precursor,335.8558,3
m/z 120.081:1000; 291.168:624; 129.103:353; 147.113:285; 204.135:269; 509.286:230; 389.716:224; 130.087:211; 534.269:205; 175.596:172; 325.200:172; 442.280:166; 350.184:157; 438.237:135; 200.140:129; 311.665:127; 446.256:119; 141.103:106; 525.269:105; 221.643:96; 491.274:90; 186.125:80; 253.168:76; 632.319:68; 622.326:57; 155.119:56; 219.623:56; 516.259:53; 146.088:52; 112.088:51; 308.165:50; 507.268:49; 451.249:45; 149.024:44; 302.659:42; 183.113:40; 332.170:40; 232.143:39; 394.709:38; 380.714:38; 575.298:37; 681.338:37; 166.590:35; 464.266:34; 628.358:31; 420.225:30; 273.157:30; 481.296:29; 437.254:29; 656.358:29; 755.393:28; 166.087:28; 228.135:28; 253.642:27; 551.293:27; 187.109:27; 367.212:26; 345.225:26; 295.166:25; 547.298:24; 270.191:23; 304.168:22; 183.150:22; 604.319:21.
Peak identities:
- y1, 147.113
- y2, 204.135
- y3, 291.168
- y3++, 146.088
- y4, 438.237
- y4++, 219.623
- y5, 525.269
- y6, 622.326
- y6++, 311.665
- y7++, 389.716
- y8++, 446.256
- b2, 228.135
- b4, 481.296
- y1-H2O, 129.103
- y1-NH3, 130.087
- y2-H2O, 186.125
- y2-NH3, 187.109
- y3-H2O, 273.157
- y4-H2O, 420.225
- y6-H2O++, 302.659
- y7-H2O++, 380.714
- y8-H2O++, 437.254
- b3-NH3, 367.212
- b4-NH3, 464.266
- b4-H2O++, 232.143
- b5-NH3, 551.293
- a2, 200.140
- R-NH3 immonium, 112.088
- F immonium, 120.081
Leading candidate: NIRPSFSGK 99%
Formula: C44H72N14O13 | Calculated monoisotopic mass: 1004.5403 Da | Error: +5.2 ppm | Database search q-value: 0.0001 | Source protein: Probable electron transfer flavoprotein-ubiquinone oxidoreductase, mitochondrial (CIR2, Q08822) | Residues: 463-471 | Precursor neutral mass: 1004.546 Da | Stretches of unproven order: none

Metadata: Derived from Saccharomyces cerevisiae. Sample conditions: material: mitochondria; genotype: wild type; method: Orbitrap Exploris 480, DDA positive mode. Proteins were subjected to digestion with trypsin. Fragmented by HCD.